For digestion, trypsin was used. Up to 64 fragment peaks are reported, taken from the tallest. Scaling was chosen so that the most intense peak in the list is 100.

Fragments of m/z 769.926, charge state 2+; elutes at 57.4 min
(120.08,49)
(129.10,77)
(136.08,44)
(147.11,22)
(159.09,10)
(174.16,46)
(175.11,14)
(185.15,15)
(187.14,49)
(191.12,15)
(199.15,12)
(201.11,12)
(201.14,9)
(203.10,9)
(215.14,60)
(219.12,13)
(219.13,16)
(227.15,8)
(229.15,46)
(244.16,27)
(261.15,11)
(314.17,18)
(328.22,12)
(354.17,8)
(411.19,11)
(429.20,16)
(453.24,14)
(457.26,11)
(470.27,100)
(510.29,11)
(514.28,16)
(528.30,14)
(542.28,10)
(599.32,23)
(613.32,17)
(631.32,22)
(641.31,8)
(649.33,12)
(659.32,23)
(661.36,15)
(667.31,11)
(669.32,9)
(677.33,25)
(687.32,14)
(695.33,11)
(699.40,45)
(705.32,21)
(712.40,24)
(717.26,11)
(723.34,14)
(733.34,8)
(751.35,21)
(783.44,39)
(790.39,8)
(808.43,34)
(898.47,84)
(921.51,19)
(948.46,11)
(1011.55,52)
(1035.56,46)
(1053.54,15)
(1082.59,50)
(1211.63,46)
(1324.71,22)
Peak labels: 470.27 = y4, 599.32 = y5 +E, 712.40 = y6 +I, 783.44 = y7 +A, 898.47 = y8 +D, 1011.55 = y9 +I, 1082.59 = y10 +A, 1211.63 = y11 +E, 1324.71 = y12 +L, 215.14 = b2 +TL, 328.22 = b3 +L, 457.26 = b4 +E, 528.30 = b5 +A, 453.24 = y4-NH3, 510.29 = b5-H2O, 314.17 = int. LEA, 429.20 = int. EAID
What it could be:
1. TLLEAIDAIEPPTR	confident
Modified residues: none
Calculated monoisotopic mass: 1537.8352 Da
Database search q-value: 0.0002
Measured neutral mass: 1537.837 Da
Residues the ladder does not order: T1-L2, P11-R14